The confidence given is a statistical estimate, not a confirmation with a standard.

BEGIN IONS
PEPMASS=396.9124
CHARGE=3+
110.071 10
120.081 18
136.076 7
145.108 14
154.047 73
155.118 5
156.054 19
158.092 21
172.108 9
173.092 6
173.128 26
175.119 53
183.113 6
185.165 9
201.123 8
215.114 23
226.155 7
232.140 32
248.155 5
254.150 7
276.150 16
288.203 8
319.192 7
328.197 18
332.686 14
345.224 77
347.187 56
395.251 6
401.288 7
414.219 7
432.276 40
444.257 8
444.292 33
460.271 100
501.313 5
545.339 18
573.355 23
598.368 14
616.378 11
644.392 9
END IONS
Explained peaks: y1+ +R (175.119); y2+ +G (232.140); y3+ +L (345.224); y4+ +V (444.292); y5+ +T (545.339); y6+ +A (616.378); b1+ +[+144.1021]-M (276.150); b2+ +A (347.187); b3+ +L (460.271); b4+ +L (573.355); b5+ +A (644.392); y1-NH3+ (158.092); y2-NH3+ (215.114); y3-NH3+ (328.197); y6-H2O+ (598.368); a1+ (248.155); a2+ (319.192); a3+ (432.276); internal-AT (173.092); internal-TV-CO (173.128); internal-TV-H2O (183.113); internal-TV (201.123); whole tag (145.108)
Candidate: [+144.1021]-MALLATVLGR - confident
Calculated monoisotopic mass: 1187.7182 Da
Matched intensity: 74%
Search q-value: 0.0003
From protein: Multifunctional protein CAD (Cad, B2RQC6)
Protein's organism: Mus musculus
Precursor neutral mass: 1187.715 Da
Order not shown by the fragments: none

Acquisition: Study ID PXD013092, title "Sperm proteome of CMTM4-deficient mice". The material is from Mus musculus. The sample: material: sperm; itraq mix: Cmtm4 knockout and wild type. For digestion, trypsin was used. The mass spectrometer used for acquisition was Q Exactive.